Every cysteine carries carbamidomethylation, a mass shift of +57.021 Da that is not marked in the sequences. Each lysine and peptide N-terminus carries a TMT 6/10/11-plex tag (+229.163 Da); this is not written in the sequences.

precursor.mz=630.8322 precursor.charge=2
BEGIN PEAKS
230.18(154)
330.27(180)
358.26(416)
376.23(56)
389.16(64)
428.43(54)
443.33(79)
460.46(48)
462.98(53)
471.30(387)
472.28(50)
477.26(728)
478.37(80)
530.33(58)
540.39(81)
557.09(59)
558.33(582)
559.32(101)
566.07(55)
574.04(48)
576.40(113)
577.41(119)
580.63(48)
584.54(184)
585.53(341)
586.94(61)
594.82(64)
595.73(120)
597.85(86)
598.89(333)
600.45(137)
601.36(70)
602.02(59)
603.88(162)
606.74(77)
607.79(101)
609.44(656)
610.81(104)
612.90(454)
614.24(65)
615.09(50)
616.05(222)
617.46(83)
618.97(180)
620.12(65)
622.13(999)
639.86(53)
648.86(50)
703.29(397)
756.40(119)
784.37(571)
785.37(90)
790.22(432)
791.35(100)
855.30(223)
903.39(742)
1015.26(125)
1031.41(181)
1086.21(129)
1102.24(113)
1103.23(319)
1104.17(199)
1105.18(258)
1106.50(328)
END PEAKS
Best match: QLSPEACAR
Conf.: 0.99
Molecular formula: C49[13C]4H90N15[15N]O17S | Intensity explained: 49% | Protein: F-box/LRR-repeat protein 19 (FBXL19, Q6PCT2) | Protein positions: 664-672 | Taxon: Homo sapiens | Measured neutral mass: 1259.650 Da | Stretches of unproven order: P4-E5, A6-R9
Fragment annotation: 330.27 (a1), 358.26 (b1), 389.16 (y3-NH3), 443.33 (a2), 471.30 (b2), 472.28 (b2 M+1), 477.26 (y4), 478.37 (y4 M+1), 530.33 (a3), 540.39 (b3-H2O), 558.33 (b3), 559.32 (b3 M+1), 622.13 (precursor-H2O++), 703.29 (y6), 756.40 (a5), 784.37 (b5), 785.37 (b5 M+1), 790.22 (y7), 791.35 (y7 M+1), 903.39 (y8)

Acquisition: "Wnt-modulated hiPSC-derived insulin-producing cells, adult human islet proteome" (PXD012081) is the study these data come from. Source organism: Homo sapiens. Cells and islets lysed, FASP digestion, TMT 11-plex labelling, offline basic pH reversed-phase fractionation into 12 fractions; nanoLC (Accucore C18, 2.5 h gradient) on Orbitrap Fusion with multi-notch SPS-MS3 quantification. Recorded for this sample: run type: fraction series; material: hiPSC-derived pancreatic endocrine cells and adult pancreatic islets (mixed in TMT pool); extract: basic pH reversed-phase peptide fraction. Digestion protease: trypsin. The peptide ions were fragmented by CID; the mass spectrometer was Orbitrap Fusion. Fragment masses are of low resolution, good to about 0.5 m/z.